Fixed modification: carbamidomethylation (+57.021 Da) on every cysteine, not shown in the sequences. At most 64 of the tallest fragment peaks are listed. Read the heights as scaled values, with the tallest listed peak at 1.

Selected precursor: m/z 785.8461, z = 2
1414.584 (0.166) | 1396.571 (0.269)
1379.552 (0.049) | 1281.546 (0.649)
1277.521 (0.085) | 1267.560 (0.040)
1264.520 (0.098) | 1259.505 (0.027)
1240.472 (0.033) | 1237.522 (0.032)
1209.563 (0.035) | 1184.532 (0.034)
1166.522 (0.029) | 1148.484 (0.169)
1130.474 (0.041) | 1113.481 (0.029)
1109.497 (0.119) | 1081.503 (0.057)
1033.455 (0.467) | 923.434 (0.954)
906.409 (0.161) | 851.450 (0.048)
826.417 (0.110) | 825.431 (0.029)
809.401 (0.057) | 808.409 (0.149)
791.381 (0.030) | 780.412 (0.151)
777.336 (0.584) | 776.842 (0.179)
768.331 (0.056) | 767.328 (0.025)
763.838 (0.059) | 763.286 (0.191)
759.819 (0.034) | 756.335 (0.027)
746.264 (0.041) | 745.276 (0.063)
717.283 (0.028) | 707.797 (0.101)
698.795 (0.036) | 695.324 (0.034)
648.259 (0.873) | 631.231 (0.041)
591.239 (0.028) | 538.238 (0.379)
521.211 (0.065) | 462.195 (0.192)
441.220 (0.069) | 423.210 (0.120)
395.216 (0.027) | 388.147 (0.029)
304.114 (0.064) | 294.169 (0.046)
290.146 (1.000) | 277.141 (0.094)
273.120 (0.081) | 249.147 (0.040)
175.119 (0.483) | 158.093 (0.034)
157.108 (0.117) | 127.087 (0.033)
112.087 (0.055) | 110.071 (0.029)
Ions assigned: y(1)+ +R (175.12); y(2)+ +D (290.15); y(4)+ +GD (462.20); y(5)+ +E (591.24); y(6)+ +G (648.26); y(7)+ +N(+0.98) (763.29); y(11)+ (1148.48); y(12)+ +E (1277.52); y(13)+ +H (1414.58); y(13)++ (707.80); b(2)+ +RH (294.17); b(3)+ +E (423.21); b(6)+ +NGT (695.32); b(7)+ +I (808.41); b(8)+ +N(+0.98) (923.43); b(10)+ +GE (1109.50); b(11)+ +G (1166.52); b(12)+ +D (1281.55); b(13)+ +D (1396.57); b(13)++ (698.80); y(1)-H2O+ (157.11); y(1)-NH3+ (158.09); y(2)-NH3+ (273.12); y(3)-NH3+ (388.15); y(6)-NH3+ (631.23); y(7)-H2O+ (745.28); y(7)-NH3+ (746.26); y(11)-H2O+ (1130.47); y(12)-H2O+ (1259.51); b(2)-NH3+ (277.14); b(7)-NH3+ (791.38); b(8)-NH3+ (906.41); b(12)-NH3+ (1264.52); b(13)-NH3+ (1379.55); a(3)+ (395.22); a(7)+ (780.41); a(10)+ (1081.50); p-H2O++ (776.84); p-NH3++ (777.34); imm H (110.07); imm R-NH3 (112.09); b(7)+ 13C (809.40)
Possible identities:
* RHENGTIN(+0.98)GEGDDR (favoured)
* RHEN(+0.98)GTINGEGDDR (outside chance)
The fragments leave the site open.
Neutral mass: 1569.678 Da

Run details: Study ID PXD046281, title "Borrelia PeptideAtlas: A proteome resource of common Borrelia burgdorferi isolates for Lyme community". Sample organism: Borreliella burgdorferi. Recorded for this sample: run type: fraction series; strain: B31-5A4; extract: total proteome, high pH reversed-phase fractionation; fraction: fraction 3.